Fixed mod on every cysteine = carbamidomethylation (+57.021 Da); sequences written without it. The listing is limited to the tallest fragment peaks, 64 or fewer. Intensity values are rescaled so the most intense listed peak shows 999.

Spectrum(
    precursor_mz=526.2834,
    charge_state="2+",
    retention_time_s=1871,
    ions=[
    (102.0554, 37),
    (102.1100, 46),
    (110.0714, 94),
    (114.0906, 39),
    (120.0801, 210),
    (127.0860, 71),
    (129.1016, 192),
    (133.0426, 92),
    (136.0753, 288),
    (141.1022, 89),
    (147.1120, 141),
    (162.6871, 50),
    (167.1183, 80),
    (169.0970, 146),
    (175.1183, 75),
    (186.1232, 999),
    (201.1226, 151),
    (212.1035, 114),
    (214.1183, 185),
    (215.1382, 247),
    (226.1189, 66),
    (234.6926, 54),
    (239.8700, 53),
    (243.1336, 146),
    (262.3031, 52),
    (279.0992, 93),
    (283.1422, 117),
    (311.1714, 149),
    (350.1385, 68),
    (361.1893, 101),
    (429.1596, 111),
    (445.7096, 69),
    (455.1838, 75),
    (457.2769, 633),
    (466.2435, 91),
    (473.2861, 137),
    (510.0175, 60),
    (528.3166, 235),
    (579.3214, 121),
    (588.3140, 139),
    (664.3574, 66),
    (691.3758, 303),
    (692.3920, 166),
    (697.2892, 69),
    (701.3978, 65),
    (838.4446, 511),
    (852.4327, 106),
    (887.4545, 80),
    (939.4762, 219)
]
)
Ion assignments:
mz,ion
147.1120,y1
457.2769,y4
528.3166,y5
691.3758,y6
838.4446,y7
214.1183,b2
361.1893,b3
129.1016,y1-H2O
186.1232,a2
141.1022,internal AP-CO
169.0970,internal AP
212.1035,internal PN
283.1422,internal APN
311.1714,internal PNV
120.0801,Imm-F
136.0753,Imm-Y
Peptide matches:
  NVFYAPNVK - confident, 99%
PTMs: none
Chemical formula: C50H74N12O13
Precursor mass error: +2.3 ppm
Share of listed intensity explained: 59%
Bonds covered: 5 of 8
From protein: DNA-directed RNA polymerase III subunit RPC6 (RPC34, P32910)

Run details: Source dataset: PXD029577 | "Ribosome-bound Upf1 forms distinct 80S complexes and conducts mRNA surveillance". Organism: Saccharomyces cerevisiae. Conditions of this sample: method: Orbitrap Fusion Lumos, C-terminal FLAG tag dataset. Cleavage enzyme: trypsin.